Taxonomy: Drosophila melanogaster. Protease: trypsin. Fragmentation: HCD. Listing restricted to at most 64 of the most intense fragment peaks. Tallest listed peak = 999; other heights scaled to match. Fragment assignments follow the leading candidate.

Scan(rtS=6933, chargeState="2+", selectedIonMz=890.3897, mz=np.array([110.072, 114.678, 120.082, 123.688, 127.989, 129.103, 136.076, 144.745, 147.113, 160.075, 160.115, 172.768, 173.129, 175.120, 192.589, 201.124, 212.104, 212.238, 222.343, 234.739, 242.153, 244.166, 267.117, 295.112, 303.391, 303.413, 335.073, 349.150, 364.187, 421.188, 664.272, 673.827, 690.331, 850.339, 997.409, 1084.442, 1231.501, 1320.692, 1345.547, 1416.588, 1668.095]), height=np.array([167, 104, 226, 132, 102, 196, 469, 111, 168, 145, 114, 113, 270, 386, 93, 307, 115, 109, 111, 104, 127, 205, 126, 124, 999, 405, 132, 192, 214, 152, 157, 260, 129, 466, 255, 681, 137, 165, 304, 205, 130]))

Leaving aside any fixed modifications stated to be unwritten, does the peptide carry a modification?
None to report.

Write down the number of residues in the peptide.
Residues: 15.

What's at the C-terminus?
Arginine, i.e. R.

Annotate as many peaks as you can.
175.120,y1
421.188,y3
664.272,y5
850.339,y7
997.409,y8
1084.442,y9
1231.501,y10
1345.547,y11
1416.588,y12
201.124,b2
364.187,b3
173.129,a2
349.150,YAN internal
120.082,F immonium
136.076,Y immonium

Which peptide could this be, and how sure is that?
{"SIYANFSFGEQDMDR": "secure, 99%"}

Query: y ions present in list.
y1, y3, y5, y7, y8, y9, y10, y11 and y12.

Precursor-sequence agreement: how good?
The m/z calculates to 890.3858, so the error is +4.4 ppm.